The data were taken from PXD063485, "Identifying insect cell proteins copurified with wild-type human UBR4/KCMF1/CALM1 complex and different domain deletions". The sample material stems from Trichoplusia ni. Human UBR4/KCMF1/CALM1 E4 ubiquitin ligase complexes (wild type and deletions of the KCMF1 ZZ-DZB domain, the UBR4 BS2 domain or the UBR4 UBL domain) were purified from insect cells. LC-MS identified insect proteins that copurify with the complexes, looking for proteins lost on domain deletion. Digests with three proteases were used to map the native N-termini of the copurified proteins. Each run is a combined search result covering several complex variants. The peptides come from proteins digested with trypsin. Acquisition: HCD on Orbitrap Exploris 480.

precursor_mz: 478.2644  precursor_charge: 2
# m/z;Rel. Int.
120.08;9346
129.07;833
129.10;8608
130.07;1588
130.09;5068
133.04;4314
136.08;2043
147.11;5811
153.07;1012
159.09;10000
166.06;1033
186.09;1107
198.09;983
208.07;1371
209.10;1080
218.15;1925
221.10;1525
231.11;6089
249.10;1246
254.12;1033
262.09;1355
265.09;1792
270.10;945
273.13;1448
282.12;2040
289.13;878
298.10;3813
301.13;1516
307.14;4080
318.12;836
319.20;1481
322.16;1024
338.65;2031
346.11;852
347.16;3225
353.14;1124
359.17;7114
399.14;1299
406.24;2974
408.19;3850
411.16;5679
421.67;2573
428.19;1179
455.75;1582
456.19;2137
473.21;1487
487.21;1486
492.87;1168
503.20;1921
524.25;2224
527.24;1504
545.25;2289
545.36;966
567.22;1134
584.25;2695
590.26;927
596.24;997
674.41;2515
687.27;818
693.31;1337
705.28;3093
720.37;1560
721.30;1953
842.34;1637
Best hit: [Carbamidomethyl]-SHEILTAK
Assignment confidence: 80%
Alternatives: SH[Carbamidomethyl]EILTAK (5%)
From protein: Ankyrin repeat domain-containing protein 17 isoform X1 (LOC113496677, A0A7E5VUF2) | Protein positions: 1038-1045 | Organism: Trichoplusia ni | Measured neutral mass: 954.514 Da
Annotated peaks (best match):
  129.10 y1-H2O
  147.11 y1
  411.16 b3
  130.09 y1-NH3
  406.24 y7(2+)
  674.41 y6
  524.25 b4
  282.12 b2
  218.15 y2
  720.37 b6-H2O
  319.20 y3
  254.12 a2
  545.36 y5